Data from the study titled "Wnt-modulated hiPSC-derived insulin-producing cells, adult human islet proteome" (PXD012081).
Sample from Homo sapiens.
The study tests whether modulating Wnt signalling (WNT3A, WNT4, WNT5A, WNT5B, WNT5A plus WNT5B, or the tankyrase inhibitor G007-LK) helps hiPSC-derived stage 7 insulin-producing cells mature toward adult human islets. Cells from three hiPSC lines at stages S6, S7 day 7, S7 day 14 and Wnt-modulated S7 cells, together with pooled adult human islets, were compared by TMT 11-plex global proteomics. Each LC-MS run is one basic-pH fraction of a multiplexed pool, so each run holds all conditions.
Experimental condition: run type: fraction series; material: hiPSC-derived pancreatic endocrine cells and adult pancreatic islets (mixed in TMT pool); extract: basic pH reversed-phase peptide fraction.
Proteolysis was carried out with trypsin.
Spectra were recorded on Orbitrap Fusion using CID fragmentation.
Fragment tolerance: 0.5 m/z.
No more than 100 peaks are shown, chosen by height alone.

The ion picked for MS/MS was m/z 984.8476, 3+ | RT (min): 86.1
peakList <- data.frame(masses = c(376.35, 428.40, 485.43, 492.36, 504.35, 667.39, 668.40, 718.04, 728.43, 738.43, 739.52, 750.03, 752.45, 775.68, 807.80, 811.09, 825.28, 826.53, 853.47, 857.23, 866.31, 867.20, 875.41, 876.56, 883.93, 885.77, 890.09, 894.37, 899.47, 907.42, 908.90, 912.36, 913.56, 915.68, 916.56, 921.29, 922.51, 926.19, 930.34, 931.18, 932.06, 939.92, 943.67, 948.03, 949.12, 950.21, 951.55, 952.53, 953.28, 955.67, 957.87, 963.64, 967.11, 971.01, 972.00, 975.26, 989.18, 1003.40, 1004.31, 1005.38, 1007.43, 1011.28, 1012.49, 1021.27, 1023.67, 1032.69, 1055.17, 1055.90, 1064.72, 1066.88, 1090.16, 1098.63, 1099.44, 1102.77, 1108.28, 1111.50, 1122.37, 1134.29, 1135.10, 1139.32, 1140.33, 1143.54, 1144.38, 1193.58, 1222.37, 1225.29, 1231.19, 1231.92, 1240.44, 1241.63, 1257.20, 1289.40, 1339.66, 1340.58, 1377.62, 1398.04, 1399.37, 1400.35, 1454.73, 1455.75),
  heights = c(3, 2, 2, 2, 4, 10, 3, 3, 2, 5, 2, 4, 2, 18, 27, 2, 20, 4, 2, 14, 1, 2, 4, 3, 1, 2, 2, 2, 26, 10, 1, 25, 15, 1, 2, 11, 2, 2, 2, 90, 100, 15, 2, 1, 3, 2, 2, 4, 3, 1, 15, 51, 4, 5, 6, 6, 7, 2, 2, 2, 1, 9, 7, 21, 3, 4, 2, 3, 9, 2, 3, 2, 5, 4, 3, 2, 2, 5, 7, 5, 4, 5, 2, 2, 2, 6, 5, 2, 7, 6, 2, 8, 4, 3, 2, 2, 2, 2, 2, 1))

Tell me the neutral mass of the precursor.
That works out to 2951.521 Da: (m/z − 1.00728) × 3.

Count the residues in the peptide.
Its length is 20 residues.

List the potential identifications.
{"(tmt)-M(ox)DK(tmt)NASTFEDVTQVSSAYQK(tmt)": "99%"}

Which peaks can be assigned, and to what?
667.39 = y3+, 738.43 = y4+, 825.28 = y5+, 912.36 = y6+, 1011.28 = y7+, 1240.44 = y9+, 1339.66 = y10+, 916.56 = y14++, 1231.19 = y18++, 963.64 = b4+, 807.80 = b10++, 1021.27 = b14++, 1064.72 = b15++, 1143.54 = b17++, 894.37 = y6-H2O+, 907.42 = b12++ or y14-H2O++, 668.40 = y3+ 13C, 739.52 = y4+ 13C, 913.56 = y6+ 13C, 1241.63 = y9+ 13C, 1340.58 = y10+ 13C

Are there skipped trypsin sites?
Missed after K3; count 1.

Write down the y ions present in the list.
y3, y4, y5, y6, y7, y9, y10, y14 and y18.

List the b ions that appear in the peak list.
b4, b10, b14, b15 and b17.